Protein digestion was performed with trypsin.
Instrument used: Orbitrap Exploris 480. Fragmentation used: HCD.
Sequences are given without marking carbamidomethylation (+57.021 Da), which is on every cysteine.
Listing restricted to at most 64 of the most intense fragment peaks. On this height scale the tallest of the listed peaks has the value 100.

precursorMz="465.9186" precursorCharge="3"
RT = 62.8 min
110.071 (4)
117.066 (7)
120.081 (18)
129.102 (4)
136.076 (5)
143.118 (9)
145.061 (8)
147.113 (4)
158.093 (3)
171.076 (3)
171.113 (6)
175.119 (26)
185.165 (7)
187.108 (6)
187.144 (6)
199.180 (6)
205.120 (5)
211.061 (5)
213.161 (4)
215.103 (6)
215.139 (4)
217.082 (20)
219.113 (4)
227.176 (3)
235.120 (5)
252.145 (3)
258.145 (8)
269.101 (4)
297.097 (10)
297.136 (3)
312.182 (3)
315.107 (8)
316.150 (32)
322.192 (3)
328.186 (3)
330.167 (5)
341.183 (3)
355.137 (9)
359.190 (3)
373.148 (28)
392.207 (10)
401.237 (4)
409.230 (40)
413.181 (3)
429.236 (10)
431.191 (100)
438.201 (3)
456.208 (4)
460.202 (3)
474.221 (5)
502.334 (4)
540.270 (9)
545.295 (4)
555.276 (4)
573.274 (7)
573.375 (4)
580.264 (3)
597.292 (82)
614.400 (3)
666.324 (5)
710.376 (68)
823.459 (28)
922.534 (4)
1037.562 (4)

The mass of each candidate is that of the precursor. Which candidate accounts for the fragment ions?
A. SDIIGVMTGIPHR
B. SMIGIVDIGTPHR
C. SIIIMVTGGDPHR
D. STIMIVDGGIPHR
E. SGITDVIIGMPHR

Choice E, SGITDVIIGMPHR.

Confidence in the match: almost certain, 99%
What each peak is:
  110.071 immonium H
  117.066 a_2+
  143.118 internal GI-CO
  145.061 b_2+
  158.093 y_1-NH3+
  171.113 internal GI
  175.119 y_1+
  185.165 internal VI-CO
  187.108 internal DV-CO
  187.144 internal IT-CO
  199.180 internal II-CO
  205.120 y_3++
  213.161 internal VI
  215.103 internal DV
  215.139 internal IT
  217.082 internal TD
  227.176 internal II
  235.120 internal PH
  258.145 b_3+
  312.182 y_2+
  316.150 internal TDV
  328.186 internal DVI
  330.167 internal ITD
  341.183 b_4-H2O+
  359.190 b_4+
  392.207 y_3-NH3+
  409.230 y_3+
  429.236 internal ITDV
  456.208 b_5-H2O+
  474.221 b_5+
  540.270 y_4+
  555.276 b_6-H2O+
  580.264 y_5-NH3+
  597.292 y_5+
  710.376 y_6+
  823.459 y_7+
  922.534 y_8+
  1037.562 y_9+